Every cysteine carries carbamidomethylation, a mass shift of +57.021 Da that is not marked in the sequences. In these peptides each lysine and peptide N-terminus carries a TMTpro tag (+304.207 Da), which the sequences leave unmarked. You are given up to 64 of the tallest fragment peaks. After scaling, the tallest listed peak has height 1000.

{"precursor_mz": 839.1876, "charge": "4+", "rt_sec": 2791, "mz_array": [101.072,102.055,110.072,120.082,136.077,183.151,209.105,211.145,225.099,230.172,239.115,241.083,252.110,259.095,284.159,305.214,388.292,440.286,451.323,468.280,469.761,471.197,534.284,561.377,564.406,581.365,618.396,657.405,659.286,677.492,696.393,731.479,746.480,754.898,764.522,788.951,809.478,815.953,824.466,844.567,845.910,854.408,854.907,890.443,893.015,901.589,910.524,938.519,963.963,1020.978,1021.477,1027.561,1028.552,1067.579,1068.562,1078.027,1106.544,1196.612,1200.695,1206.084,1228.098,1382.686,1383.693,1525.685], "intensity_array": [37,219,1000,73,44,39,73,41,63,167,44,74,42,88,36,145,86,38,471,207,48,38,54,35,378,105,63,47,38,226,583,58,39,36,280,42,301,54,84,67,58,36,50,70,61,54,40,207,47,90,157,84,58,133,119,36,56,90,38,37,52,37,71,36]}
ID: YLDLEEEADSTHAFDLGQNHSIIK [secure, 99%]
PTMs: only the fixed ones
Molecular formula: C136[13C]14H231N33[15N]4O49
Share of listed intensity explained: 75%
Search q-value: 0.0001
Protein match: BAG family molecular chaperone regulator 5 (Bag5, Q8CI32)
Protein positions: 255-278
Observed mass: 3352.721 Da
Explained peaks: {"101.072": "imm Q", "102.055": "imm E", "110.072": "imm H", "120.082": "imm F", "136.077": "imm Y", "209.105": "HA internal", "225.099": "HS internal", "239.115": "TH internal", "241.083": "EE-H2O internal", "252.110": "NH internal", "259.095": "EE internal", "305.214": "whole tag", "440.286": "a1", "451.323": "y1", "468.280": "b1", "564.406": "y2", "581.365": "b2", "657.405": "y9^2", "677.492": "y3", "696.393": "b3", "764.522": "y4", "809.478": "b4", "854.408": "b12^2", "854.907": "b12^2 M+1", "901.589": "y5", "910.524": "a5", "938.519": "b5", "1020.978": "b15^2", "1021.477": "b15^2 M+1", "1067.579": "b6", "1196.612": "b7", "1200.695": "y8", "1382.686": "b9"}

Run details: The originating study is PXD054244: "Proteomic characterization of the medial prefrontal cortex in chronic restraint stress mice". The sample analysed here came from Mus musculus. Experimental condition: material: medial prefrontal cortex. Proteins were subjected to digestion with trypsin. Which instrument? Orbitrap Fusion Lumos.